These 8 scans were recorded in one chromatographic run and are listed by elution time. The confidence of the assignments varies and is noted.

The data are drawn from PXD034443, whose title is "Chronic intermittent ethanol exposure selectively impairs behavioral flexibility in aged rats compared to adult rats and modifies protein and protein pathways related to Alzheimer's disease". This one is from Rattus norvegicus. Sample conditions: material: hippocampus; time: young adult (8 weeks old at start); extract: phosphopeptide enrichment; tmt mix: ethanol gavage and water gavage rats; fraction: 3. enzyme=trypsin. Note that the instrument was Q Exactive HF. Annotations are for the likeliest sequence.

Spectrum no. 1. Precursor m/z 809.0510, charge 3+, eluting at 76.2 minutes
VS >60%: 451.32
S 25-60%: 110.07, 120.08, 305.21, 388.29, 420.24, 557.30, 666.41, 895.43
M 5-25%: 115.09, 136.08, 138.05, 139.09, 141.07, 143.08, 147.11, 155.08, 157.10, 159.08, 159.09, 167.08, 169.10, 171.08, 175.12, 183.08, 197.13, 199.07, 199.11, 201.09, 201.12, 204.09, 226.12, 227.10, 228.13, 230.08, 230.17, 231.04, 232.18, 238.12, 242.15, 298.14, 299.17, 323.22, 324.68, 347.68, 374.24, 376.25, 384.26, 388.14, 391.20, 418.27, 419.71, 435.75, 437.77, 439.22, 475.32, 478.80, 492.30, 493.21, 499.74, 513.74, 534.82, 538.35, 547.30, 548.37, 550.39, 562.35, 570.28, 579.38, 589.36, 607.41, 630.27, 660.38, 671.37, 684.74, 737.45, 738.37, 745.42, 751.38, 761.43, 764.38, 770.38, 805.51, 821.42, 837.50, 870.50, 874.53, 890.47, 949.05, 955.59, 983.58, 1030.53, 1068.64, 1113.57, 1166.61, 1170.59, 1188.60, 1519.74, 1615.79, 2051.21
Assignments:
y(1) +R 175.12
y(5) 547.30
y(6) +L 660.38
y(7) +T 761.43
y(8) +E 890.47
b(1) +[+304.2071]-D 420.24
b(2) +H 557.30
b(3) 2+ +H 347.68
b(4) 2+ +S 391.20
b(5) 2+ +G 419.71
b(6) +G 895.43
b(7) 2+ +M 513.74
b(8) 2+ +L 570.28
y(10)-H3PO4 1030.53
y(12)-H3PO4 1188.60
b(6)-H2O 2+ 439.22
int. PAG 226.12
immonium H 110.07
immonium F 120.08
whole tag 305.21
Sequence: [+304.2071]-DHHSGGMLGTS[+79.9663]AETLPAGFR, highly likely, 90%; or [+304.2071]-DHHSGGMLGT[+79.9663]SAETLPAGFR, less likely, 10%
The fragments leave the site open.

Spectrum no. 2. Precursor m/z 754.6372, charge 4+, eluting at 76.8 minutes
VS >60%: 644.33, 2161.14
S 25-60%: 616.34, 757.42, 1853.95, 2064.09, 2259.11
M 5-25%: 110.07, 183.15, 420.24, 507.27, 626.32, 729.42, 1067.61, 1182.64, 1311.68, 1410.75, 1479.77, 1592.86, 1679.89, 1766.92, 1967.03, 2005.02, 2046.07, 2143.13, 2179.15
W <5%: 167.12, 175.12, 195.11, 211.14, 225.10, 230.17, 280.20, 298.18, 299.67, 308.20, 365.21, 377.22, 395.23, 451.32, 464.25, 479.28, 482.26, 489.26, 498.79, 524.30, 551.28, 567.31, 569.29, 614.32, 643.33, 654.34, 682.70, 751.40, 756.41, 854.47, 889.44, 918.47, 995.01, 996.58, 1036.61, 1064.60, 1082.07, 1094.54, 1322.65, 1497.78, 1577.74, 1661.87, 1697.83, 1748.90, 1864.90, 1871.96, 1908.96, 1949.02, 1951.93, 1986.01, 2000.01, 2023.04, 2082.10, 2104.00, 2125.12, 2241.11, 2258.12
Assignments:
y(1) +R 175.12
y(7) 996.58
y(7) 2+ 498.79
y(8) +A 1067.61
y(9) +D 1182.64
y(10) +E 1311.68
y(11) +V 1410.75
y(12) +S[+79.9663] 1577.74
y(14) 2+ +SL 889.44
y(15) +S 1864.90
y(16) +S 1951.93
y(19) +PPL 2259.11
b(1) +[+304.2071]-D 420.24
b(2) +S 507.27
b(3) +H 644.33
b(4) +L 757.42
b(5) +P 854.47
b(7) +PL 1064.60
y(12)-H3PO4 1479.77
y(13)-H3PO4 1592.86
y(14)-H3PO4 1679.89
y(15)-H3PO4 1766.92
y(16)-H3PO4 1853.95
y(17)-H3PO4 1967.03
y(18)-H3PO4 2064.09
y(19)-H3PO4 2161.14
y(19)-H2O 2241.11
b(2)-H2O 489.26
b(3)-H2O 626.32
b(8)-H2O 2+ 567.31
b(10)-H2O 2+ 654.34
a(2) 479.28
a(3) 616.34
a(4) 729.42
a(7) 1036.61
int. PP-CO 167.12
int. LP-CO 183.15
int. PP 195.11
int. LP 211.14
int. SH 225.10
int. PLS 298.18
int. LPP 308.20
int. PPLS 395.23
int. PPLSS 482.26
int. PPLSSS 569.29
immonium H 110.07
Sequence: [+304.2071]-DSHLPPLSSSLS[+79.9663]VEDASGSTGK[+304.2071]R, more likely than not, 70%; or [+304.2071]-DSHLPPLSSS[+79.9663]LSVEDASGSTGK[+304.2071]R, less likely, 25%
The fragments leave the site open.

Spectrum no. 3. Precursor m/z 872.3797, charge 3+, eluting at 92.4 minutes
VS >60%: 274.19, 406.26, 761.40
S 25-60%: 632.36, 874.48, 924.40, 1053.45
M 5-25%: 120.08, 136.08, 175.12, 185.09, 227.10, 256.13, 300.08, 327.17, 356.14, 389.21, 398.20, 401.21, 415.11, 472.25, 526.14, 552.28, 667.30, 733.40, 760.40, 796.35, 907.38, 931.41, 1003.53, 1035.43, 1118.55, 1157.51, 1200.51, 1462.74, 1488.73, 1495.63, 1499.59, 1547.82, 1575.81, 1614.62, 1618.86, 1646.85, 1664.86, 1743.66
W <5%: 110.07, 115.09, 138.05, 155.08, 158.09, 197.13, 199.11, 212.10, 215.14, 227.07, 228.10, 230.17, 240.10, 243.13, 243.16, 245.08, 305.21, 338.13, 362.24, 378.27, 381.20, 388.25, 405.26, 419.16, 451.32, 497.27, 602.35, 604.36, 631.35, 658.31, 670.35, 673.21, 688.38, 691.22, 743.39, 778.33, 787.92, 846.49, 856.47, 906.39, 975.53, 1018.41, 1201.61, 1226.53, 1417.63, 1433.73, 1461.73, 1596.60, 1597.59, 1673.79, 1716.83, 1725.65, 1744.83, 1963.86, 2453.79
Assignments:
y(1) +R 175.12
y(3) +PE 401.21
y(4) +A 472.25
y(6) +AD 658.31
y(9) +GSE 931.41
y(11) +PE 1157.51
b(2) +[+42.0106]-AA 185.09
b(3) +A 256.13
b(4) +A 327.17
b(5) +A 398.20
b(6) +V 497.27
y(1)-NH3 158.09
y(12)-H3PO4 1226.53
y(15)-H3PO4 1495.63
y(21)-H3PO4 1963.86
Sequence: [+42.0106]-AAAAAVGPGLGSGPGDS[+79.9663]PEGSEADAPER, highly likely, 85%; or anything else, less likely, 15%

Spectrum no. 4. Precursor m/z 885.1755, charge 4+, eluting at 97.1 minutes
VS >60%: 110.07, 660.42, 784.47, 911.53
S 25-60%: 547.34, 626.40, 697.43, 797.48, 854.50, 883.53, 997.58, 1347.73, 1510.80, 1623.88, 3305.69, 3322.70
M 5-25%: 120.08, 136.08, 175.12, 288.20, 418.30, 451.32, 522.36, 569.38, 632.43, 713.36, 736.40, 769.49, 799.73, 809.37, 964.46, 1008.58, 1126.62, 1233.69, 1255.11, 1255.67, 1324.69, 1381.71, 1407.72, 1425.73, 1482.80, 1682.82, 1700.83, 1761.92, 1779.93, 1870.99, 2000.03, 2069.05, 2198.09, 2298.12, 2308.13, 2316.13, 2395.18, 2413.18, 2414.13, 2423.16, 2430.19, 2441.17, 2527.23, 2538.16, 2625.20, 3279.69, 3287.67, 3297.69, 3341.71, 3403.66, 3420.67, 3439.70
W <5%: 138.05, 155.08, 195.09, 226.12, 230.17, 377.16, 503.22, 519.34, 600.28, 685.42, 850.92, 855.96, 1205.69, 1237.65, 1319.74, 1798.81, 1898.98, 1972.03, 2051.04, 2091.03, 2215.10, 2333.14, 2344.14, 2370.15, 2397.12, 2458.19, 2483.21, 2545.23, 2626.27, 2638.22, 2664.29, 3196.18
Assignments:
y(1) +R 175.12
y(2) +L 288.20
y(5) +PAI 569.38
y(6) +G 626.40
y(7) +A 697.43
y(8) +S 784.47
y(9) +V 883.53
y(10) +N 997.58
y(11) +E 1126.62
y(12) +E 1255.67
b(1) +[+304.2071]-L 418.30
b(2) +E 547.34
b(3) +I 660.42
b(4) +H 797.48
b(5) +G 854.50
b(6) +G 911.53
b(7) +P 1008.58
b(9) +PQ 1233.69
b(10) +N 1347.73
b(11) +Y 1510.80
b(12) +I 1623.88
b(13) 2+ +S 855.96
y(12)-H2O 1237.65
y(13)-H3PO4 1324.69
y(14)-H3PO4 1425.73
y(14)-H3PO4 2+ 713.36
b(14)-H3PO4 1779.93
a(2) 519.34
a(3) 632.43
a(4) 769.49
a(9) 1205.69
a(10) 1319.74
a(11) 1482.80
int. GP 155.08
int. HG 195.09
int. PQ 226.12
int. PQNY 503.22
int. PPQNY 600.28
immonium H 110.07
immonium Y 136.08
Sequence: [+304.2071]-LEIHGGPPQNYISS[+79.9663]HTS[+79.9663]EENVSAGPAILR, highly likely, 85%; or [+304.2071]-LEIHGGPPQNYIS[+79.9663]SHTS[+79.9663]EENVSAGPAILR, less likely, 10%
The fragments leave the site open.

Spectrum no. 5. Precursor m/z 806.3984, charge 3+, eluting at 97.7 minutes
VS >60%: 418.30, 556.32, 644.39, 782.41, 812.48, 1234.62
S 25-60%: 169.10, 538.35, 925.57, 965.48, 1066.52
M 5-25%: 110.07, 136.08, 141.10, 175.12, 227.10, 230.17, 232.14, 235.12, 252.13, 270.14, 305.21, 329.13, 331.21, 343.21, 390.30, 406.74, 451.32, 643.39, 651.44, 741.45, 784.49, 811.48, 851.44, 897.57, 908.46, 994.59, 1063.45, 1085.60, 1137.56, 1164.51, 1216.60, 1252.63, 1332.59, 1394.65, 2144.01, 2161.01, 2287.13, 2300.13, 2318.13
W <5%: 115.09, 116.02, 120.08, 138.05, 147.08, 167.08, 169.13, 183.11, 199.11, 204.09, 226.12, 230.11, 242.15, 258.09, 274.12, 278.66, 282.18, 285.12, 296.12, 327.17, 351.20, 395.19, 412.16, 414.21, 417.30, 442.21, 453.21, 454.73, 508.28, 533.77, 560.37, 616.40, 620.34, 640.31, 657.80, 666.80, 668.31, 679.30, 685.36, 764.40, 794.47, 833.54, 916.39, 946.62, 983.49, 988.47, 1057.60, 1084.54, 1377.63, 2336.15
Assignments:
y(1) +R 175.12
y(2) +G 232.14
y(3) +V 331.21
y(6) +PGA 556.32
y(6) 2+ 278.66
y(7) +E 685.36
y(8) +P 782.41
y(11) +GGS[+79.9663] 1063.45
y(12) +T 1164.51
y(14) +PA 1332.59
y(14) 2+ 666.80
b(1) +[+304.2071]-L 418.30
b(3) +PE 644.39
b(4) +P 741.45
b(5) +A 812.48
b(6) +L 925.57
b(7) +C[+57.0215] 1085.60
y(8)-H2O 764.40
y(9)-H3PO4 851.44
y(10)-H3PO4 908.46
y(10)-H3PO4 2+ 454.73
y(11)-H3PO4 965.48
y(12)-H3PO4 1066.52
y(12)-H3PO4 2+ 533.77
y(13)-H3PO4 1137.56
y(14)-H3PO4 1234.62
y(14)-H2O 2+ 657.80
y(15)-H3PO4 1394.65
b(5)-H2O 794.47
a(1) 390.30
a(3) 616.40
a(5) 784.49
a(6) 897.57
a(7) 1057.60
int. PA-CO 141.10
int. PA 169.10
int. PE-CO 199.11
int. PGA 226.12
int. PE 227.10
int. ATG 230.11
int. PAT-H2O 252.13
int. C[+57.0215]P 258.09
int. PAT 270.14
int. LC[+57.0215] 274.12
int. PAL 282.18
int. PATG 327.17
int. C[+57.0215]PA 329.13
int. PEPA 395.19
int. PALC[+57.0215] 442.21
int. PEPAL 508.28
int. PEPALC[+57.0215] 668.31
whole tag 305.21
Sequence: [+304.2071]-LPEPALC[+57.0215]PATGGS[+79.9663]PEPGAVGR, almost certain, 99%

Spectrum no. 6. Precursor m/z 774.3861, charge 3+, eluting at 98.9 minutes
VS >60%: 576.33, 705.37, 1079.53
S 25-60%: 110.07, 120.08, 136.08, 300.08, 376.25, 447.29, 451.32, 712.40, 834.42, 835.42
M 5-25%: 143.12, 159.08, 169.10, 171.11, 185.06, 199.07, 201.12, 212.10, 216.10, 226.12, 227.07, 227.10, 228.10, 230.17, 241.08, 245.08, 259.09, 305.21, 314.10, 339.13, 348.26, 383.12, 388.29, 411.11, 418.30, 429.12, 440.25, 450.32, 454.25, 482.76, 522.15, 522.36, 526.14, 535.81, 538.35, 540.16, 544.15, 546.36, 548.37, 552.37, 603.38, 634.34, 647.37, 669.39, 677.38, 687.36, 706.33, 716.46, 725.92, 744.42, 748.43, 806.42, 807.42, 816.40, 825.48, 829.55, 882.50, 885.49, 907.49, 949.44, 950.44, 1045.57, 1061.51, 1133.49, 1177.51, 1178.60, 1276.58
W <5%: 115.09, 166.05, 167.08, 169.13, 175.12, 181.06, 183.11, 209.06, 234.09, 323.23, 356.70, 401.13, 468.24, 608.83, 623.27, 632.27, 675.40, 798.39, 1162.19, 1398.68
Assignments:
y(1) +K[+304.2071] 451.32
y(2) +T 552.37
y(3) +C[+57.0215] 712.40
y(3) 2+ 356.70
y(4) +I 825.48
y(5) +G 882.50
y(6) +Y 1045.57
b(1) +[+304.2071]-I 418.30
b(2) +Q 546.36
b(3) +E 675.40
b(7) 1177.51
b(8) +V 1276.58
b(4)-H3PO4 744.42
b(5)-H3PO4 907.49
b(7)-H3PO4 1079.53
b(8)-H3PO4 1178.60
b(10)-H3PO4 1398.68
immonium Y 136.08
whole tag 305.21
Sequence: [+304.2071]-IQES[+79.9663]YGDVYGIC[+57.0215]TK[+304.2071], almost certain, 99%

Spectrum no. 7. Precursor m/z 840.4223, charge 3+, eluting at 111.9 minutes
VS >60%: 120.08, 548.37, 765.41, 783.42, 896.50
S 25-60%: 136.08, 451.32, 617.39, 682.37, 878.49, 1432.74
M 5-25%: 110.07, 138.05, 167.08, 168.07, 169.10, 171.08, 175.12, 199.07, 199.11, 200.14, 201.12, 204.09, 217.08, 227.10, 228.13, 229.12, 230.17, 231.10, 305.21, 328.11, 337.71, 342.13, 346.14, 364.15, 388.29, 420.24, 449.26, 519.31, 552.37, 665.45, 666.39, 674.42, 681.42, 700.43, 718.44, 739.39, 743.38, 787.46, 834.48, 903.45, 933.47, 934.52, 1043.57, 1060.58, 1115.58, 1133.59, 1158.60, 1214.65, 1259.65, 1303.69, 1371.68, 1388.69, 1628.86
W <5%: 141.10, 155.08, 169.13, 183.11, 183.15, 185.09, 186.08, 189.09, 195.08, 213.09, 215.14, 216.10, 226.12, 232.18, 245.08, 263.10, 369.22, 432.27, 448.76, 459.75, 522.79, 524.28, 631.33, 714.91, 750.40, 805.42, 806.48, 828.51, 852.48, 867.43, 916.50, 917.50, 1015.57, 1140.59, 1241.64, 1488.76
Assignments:
y(1) +K[+304.2071] 451.32
y(2) +P 548.37
y(5) +STS[+79.9663] 903.45
b(1) +[+304.2071]-D 420.24
b(2) +V 519.31
b(3) +Y 682.37
b(4) +T 783.42
b(5) +I 896.50
b(6) +F 1043.57
b(7) +D 1158.60
b(8) +T 1259.65
b(9) +E 1388.69
y(3)-H3PO4 617.39
y(4)-H3PO4 718.44
y(6)-H3PO4 934.52
b(4)-H2O 765.41
b(5)-H2O 878.49
b(7)-H2O 1140.59
b(8)-H2O 1241.64
a(6) 1015.57
int. ST-H2O 171.08
int. ST 189.09
int. DT-H2O 199.07
int. EV-CO 201.12
int. TE-H2O 213.09
int. TI 215.14
int. DT 217.08
int. EV 229.12
int. TE 231.10
int. FD 263.10
int. FDT-H2O 346.14
int. FDT 364.15
immonium F 120.08
immonium Y 136.08
whole tag 305.21
Sequence: [+304.2071]-DVYTIFDTEVESTS[+79.9663]PK[+304.2071], highly likely, 95%

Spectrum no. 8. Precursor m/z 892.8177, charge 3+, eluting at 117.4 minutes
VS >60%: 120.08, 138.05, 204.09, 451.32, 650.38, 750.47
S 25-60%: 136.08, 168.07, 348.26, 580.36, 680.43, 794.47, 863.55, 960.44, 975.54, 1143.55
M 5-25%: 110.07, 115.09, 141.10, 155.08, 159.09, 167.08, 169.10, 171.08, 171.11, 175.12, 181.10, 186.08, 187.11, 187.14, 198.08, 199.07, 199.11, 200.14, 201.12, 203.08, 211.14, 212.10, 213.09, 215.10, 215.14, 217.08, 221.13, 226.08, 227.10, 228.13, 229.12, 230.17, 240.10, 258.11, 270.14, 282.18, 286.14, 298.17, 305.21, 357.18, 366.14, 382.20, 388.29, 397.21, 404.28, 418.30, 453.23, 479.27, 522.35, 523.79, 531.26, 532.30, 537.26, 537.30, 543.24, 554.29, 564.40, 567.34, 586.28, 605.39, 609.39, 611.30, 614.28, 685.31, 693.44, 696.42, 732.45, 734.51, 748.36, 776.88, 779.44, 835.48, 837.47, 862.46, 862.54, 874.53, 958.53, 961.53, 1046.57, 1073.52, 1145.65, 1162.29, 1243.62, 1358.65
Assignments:
y(1) +K[+304.2071] 451.32
y(2) +E 580.36
y(3) +L 693.44
y(4) +G 750.47
y(5) +I 863.55
b(3) +[+304.2071]-YS[+79.9663]I 748.36
b(5) +PD 960.44
b(6) +L 1073.52
b(8) +AV 1243.62
b(9) +D 1358.65
y(4)-H2O 732.45
b(2)-H3PO4 537.30
b(3)-H3PO4 650.38
b(5)-H3PO4 862.46
b(6)-H3PO4 975.54
b(7)-H3PO4 1046.57
b(8)-H3PO4 1145.65
int. AVD 286.14
int. VEQ 357.18
int. PDLA 397.21
int. PDLAVD 611.30
immonium Y 136.08
whole tag 305.21
Sequence: [+304.2071]-YS[+79.9663]IPDLAVDVEQVIGLEK[+304.2071], almost certain, 99%